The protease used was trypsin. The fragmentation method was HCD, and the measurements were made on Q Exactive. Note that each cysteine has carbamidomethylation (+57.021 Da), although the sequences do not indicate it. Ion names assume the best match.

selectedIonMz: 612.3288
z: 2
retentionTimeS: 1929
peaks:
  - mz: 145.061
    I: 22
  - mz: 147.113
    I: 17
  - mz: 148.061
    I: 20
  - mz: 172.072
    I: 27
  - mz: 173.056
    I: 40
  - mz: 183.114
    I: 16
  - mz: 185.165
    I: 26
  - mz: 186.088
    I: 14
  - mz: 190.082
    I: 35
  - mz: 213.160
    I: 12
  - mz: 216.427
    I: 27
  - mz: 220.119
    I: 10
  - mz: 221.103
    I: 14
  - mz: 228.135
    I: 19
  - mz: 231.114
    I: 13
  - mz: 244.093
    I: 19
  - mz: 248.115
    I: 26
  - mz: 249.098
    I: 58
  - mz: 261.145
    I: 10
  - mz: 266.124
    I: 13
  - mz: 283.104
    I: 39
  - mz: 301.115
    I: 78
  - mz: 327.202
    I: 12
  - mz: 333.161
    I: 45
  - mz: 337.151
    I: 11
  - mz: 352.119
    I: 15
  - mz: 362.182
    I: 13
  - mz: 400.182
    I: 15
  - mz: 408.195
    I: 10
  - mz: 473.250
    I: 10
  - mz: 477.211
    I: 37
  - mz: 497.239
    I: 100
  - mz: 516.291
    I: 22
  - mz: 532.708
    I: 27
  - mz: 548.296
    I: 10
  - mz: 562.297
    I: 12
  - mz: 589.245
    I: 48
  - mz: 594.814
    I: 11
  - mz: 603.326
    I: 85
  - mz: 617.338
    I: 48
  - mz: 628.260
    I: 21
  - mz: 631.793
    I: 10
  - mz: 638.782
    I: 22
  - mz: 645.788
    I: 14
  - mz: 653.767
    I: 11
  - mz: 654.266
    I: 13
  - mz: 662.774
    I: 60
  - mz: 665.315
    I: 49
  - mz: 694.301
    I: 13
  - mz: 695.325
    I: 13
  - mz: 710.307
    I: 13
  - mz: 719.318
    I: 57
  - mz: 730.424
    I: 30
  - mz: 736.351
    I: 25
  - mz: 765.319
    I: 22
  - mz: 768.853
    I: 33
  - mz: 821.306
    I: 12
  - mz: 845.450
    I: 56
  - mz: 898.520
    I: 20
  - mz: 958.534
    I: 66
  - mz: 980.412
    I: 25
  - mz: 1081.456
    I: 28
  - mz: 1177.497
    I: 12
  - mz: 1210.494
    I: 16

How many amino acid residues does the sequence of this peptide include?
It contains 11 residues.

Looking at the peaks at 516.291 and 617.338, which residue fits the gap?
A difference of 101.047 is observed; it matches threonine (T), residue mass 101.048.

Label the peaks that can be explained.
y5 516.291
y6 +T 617.338
y7 +I 730.424
y8 +D 845.450
y9 +L 958.534
y10^2 +H 548.296
b2 +QH 266.124
b2-H2O 248.115
b2-NH3 249.098
b3-NH3 362.182
b4-NH3 477.211
precursor-H2O^2 603.326

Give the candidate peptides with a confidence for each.
QHLDITGGQVR
Reliability: 0.99
Likely interfering peptide: DGQVINETSQHHDDLE (3+), giving y1 148.061, b2 173.056, y2 261.145, b3 301.115, b4 400.182, y5 628.260, y6 765.319, y8 980.412, y9 1081.456, y10 1210.494